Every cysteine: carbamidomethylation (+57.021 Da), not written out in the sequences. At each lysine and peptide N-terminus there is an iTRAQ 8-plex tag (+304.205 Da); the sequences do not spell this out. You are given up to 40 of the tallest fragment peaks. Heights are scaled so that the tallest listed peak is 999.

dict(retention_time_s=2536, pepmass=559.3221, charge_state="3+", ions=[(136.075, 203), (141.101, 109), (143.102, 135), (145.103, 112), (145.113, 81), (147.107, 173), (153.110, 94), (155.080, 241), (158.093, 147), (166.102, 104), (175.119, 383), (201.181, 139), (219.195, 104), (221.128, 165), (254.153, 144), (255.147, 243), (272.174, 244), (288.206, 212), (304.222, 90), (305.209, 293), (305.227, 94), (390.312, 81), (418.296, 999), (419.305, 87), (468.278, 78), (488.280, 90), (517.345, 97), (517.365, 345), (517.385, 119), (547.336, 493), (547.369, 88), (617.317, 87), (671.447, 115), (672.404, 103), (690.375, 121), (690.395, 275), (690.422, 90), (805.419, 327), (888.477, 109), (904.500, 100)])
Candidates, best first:
  LELQSALEAEIR	very strong, 99%
Mods: only the fixed ones
Bonds covered: 7 of 11
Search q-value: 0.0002
Measured neutral mass: 1674.944 Da
Stretches of unproven order: L3-Q4, S5-L7, A9-E10
Identified fragments:
| m/z | ion |
|---|---|
| 158.093 | y1-NH3 |
| 175.119 | y1 |
| 288.206 | y2 |
| 418.296 | b1 |
| 488.280 | y4 |
| 547.336 | b2 |
| 617.317 | y5 |
| 888.477 | y8 |

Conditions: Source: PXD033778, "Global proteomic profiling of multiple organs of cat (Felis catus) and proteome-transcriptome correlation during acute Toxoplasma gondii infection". The biological source of the sample is Felis catus. Conditions of this sample: time: 7 days post-infection. The digest was prepared with trypsin. Instrument for these spectra: TripleTOF 5600.